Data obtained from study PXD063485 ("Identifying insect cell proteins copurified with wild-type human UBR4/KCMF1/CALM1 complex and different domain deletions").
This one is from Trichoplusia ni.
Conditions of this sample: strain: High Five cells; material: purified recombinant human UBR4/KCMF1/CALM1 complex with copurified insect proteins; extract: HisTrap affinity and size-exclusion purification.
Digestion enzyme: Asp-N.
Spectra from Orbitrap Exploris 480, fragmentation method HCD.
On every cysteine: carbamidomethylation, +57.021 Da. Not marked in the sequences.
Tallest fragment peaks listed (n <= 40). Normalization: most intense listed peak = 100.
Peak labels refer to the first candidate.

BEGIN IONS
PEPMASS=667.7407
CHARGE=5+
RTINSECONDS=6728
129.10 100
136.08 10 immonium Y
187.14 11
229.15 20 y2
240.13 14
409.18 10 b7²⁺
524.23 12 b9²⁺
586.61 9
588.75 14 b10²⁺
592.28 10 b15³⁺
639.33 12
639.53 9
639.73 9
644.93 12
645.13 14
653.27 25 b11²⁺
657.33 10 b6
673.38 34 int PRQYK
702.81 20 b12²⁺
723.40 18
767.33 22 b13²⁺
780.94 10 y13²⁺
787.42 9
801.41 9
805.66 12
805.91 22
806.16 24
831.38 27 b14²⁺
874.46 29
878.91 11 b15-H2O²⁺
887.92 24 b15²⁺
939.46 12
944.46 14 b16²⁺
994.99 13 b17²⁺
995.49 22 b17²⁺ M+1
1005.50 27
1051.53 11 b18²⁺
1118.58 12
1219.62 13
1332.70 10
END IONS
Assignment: DKRAGECTEEEVEKIITIMSNPRQYKIP, probability 0.90
PTMs: only the fixed ones | Calculated mass: 3333.6697 Da | Precursor mass error: -0.8 ppm | Intensity explained: 45% | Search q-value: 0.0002 | From protein: Small ribosomal subunit protein uS13 (LOC113493481, A0A2H4WW82) | Residues: 53-80 | Taxon: Trichoplusia ni | Stretches of unproven order: D1-E6, T8-E9, M19-K26, I27-P28